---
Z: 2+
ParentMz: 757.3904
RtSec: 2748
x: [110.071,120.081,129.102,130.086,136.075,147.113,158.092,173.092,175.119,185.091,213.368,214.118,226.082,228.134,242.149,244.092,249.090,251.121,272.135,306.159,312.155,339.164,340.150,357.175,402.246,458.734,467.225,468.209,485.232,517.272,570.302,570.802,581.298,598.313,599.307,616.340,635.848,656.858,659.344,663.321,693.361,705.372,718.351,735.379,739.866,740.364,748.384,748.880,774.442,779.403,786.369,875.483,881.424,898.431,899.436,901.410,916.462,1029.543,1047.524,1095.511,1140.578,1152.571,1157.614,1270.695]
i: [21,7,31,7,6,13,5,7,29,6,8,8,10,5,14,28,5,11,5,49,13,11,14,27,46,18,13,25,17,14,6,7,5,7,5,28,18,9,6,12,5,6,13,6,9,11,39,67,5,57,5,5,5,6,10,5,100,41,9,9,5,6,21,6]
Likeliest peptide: QDIQIHYVDLNR 99%
Formula: C66H104N20O21 | Calculated mass: 1512.7685 Da | Explained intensity: 73% | Bonds covered: 10 of 11 | Neutral mass: 1512.766 Da
Ions assigned: y1 175.119, y3 402.246, y4 517.272, y5 616.340, y6 779.403, y7 916.462, y7²⁺ 458.734, y8 1029.543, y9 1157.614, y10 1270.695, y10²⁺ 635.848, y11²⁺ 693.361, b2 244.092, b3 357.175, b4 485.232, b5 598.313, b6 735.379, y1-NH3 158.092, y2-NH3 272.135, y7-NH3 899.436, y9-NH3 1140.578, y9-H2O²⁺ 570.302, b2-H2O 226.082, b3-H2O 339.164, b3-NH3 340.150, b4-H2O 467.225, b4-NH3 468.209, b6-NH3 718.351, b9-NH3 1095.511, p-H2O²⁺ 748.384, p-NH3²⁺ 748.880, int(LN) 228.134, int(IQ) 242.149, Imm-H 110.071, Imm-Y 136.075, y9-H2O²⁺ M+1 570.802

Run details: Sample species: Maribacter sp. MAR_2009_72. Recorded for this sample: strain: MAR_2009_72 (DSM 29384); material: cells; medium: HaHa_100V with 0.3 g/L casamino acids; treatment: galactose; dose: 2 g/L; time: harvest at OD600 0.25. The peptides come from proteins digested with trypsin. Instrument: Q Exactive HF; fragmentation: HCD.